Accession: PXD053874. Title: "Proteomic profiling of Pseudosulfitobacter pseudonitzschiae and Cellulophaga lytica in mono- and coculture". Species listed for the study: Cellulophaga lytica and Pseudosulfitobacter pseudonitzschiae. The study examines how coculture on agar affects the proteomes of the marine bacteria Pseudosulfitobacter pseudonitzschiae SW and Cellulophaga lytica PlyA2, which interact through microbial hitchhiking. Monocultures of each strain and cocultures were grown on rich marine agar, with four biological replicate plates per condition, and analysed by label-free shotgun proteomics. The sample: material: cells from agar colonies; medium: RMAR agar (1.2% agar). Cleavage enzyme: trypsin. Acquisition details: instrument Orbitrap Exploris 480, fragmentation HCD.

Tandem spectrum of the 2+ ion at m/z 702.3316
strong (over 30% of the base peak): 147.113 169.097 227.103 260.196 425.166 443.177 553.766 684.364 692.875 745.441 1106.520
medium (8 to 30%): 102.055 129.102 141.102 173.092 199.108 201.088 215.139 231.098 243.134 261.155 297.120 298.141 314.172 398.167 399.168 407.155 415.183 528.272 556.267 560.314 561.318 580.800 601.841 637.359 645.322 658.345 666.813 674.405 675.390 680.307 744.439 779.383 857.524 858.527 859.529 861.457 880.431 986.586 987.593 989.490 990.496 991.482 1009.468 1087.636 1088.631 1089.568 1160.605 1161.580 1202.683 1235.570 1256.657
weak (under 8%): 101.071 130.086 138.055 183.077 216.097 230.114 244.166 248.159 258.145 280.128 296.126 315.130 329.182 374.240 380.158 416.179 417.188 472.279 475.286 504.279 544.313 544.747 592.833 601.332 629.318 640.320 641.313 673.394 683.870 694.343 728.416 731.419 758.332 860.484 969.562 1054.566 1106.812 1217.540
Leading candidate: APEPETVSEDTTK
How sure: high, 99%
Elemental formula: C58H94N14O26; Calculated monoisotopic mass: 1402.6464 Da; Precursor mass error: +1.6 ppm; Share of listed intensity explained: 29%; Source protein: Two component transcriptional regulator, LytTR family (Celly_1235, F0RGN4); Organism: Cellulophaga lytica
Peak identities: 147.113 is y1+, 248.159 is y2+, 680.307 is y6+, 779.383 is y7+, 880.431 is y8+, 1009.468 is y9+, 1106.520 is y10+, 553.766 is y10++, 1235.570 is y11+, 666.813 is y12++, 169.097 is b2+, 298.141 is b3+, 129.102 is y1-H2O+, 130.086 is y1-NH3+, 1217.540 is y11-H2O+, 280.128 is b3-H2O+, 141.102 is a2+, 102.055 is E immonium
Probable second peptide in the scan: EANTQLAIRQEK (2+, m/z 700.88): 201.088 is b2+, 315.130 is b3+, 416.179 is b4+, 560.314 is y4+, 744.439 is y6+, 857.524 is y7+